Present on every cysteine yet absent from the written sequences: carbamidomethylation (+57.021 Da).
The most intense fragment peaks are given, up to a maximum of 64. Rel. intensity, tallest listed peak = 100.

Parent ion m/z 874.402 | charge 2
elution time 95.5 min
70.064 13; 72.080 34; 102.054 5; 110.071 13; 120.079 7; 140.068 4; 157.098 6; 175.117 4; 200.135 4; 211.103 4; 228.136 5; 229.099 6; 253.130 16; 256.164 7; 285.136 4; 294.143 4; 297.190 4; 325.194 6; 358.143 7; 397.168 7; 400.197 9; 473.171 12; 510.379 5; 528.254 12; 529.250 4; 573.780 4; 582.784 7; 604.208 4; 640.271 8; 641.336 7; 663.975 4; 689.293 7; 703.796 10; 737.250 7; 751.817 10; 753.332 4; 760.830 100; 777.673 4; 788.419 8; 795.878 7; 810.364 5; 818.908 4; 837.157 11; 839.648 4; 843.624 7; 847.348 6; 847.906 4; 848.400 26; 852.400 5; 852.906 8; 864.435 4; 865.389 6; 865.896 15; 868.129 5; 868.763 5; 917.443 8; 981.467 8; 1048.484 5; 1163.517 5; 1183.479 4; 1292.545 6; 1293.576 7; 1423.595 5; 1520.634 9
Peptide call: AGVPMEDMEFIQFHP - 0.99
Molecular formula: C79H114N18O23S2
Matched intensity: 62%
Backbone bonds with an ion: 12 of 14
Species: Haloferax mediterranei
Specificity: one end was not made by the enzyme
Order not fixed by the main ion series: A1-G2, H14-P15
Peak labels:
253.130 y2
400.197 y3
528.254 y4
641.336 y5
788.419 y6
917.443 y7
1048.484 y8
1163.517 y9
1292.545 y10
1423.595 y11
1520.634 y12
760.830 y12++
810.364 y13++
228.136 b3
703.796 y11-NH3++
751.817 y12-H2O++
865.389 precursor-H2O++
865.896 precursor-NH3++
157.098 internal GV
229.099 internal PM
285.136 internal FH
358.143 internal PME
473.171 internal PMED
604.208 internal PMEDM
70.064 immonium P
72.080 immonium V
102.054 immonium E
110.071 immonium H
120.079 immonium F

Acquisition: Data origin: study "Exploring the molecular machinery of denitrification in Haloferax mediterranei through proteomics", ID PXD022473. Sample: Haloferax mediterranei ATCC 33500. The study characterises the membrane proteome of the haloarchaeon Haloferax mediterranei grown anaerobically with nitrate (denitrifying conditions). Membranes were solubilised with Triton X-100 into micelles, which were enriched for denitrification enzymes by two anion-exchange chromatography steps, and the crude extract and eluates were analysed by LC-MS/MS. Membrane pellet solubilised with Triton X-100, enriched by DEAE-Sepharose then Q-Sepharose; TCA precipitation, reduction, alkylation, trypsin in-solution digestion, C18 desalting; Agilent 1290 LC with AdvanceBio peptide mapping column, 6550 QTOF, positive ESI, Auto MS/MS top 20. Conditions of this sample: strain: R-4 (ATCC 33500); material: membrane fraction (detergent micelles); genotype: wild type; treatment: anaerobic with 50 mM nitrate (denitrifying); time: 6 days anaerobic incubation; medium: 20% salt water with 0.5% yeast extract; extract: Triton X-100 solubilised membrane proteins; method: reversed-phase peptide LC, positive ESI QTOF, Auto MS/MS. Proteolysis: trypsin. Fragmentation used: CID.